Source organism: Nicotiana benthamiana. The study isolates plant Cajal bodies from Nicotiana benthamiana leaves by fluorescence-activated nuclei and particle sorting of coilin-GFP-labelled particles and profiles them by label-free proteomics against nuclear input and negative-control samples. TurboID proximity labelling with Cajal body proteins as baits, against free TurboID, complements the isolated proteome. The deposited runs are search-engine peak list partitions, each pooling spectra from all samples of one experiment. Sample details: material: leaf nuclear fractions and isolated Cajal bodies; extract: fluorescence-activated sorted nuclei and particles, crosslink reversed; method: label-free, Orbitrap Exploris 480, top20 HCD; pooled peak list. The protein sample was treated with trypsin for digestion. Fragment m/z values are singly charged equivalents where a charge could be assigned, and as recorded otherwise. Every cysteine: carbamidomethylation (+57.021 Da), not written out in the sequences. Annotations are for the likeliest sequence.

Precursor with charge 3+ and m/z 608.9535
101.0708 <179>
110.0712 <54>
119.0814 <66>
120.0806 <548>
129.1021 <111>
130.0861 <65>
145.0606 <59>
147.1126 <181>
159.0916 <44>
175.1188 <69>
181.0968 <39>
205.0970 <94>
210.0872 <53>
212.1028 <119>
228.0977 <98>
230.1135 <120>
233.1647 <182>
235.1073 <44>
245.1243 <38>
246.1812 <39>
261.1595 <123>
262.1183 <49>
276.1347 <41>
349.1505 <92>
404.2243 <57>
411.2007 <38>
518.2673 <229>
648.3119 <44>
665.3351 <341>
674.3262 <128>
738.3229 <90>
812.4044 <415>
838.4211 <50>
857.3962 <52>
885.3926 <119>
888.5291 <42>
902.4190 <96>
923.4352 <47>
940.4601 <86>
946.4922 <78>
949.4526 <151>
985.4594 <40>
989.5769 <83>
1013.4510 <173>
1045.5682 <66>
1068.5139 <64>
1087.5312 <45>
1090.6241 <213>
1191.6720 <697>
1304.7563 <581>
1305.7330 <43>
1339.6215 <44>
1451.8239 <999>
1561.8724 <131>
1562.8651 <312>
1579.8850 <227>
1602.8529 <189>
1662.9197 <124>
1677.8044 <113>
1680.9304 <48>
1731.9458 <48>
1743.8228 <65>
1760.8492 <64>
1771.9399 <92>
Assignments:
mz,ion
175.1188,y1
404.2243,y3
518.2673,y4
665.3351,y5
812.4044,y6
940.4601,y7
1087.5312,y8
1339.6215,y10
1677.8044,y13
738.3229,b6
885.3926,b7
1013.4510,b8
648.3119,y5-NH3
923.4352,y7-NH3
181.0968,b2-CH4SO
674.3262,b6-CH4SO
949.4526,b8-CH4SO
857.3962,a7
985.4594,a8
101.0708,Imm-Q
110.0712,Imm-H
120.0806,Imm-F
Possible peptides: {"M[+15.9949]PQLHDFQFFNTQR": "99%"}
Elemental formula: C82H117N23O23S; Mass error: -1.5 ppm; Explained intensity: 34%; Backbone bonds with an ion: 9 of 13; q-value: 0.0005; Residues the ladder does not order: P2-L4, H5-D6, T12-Q13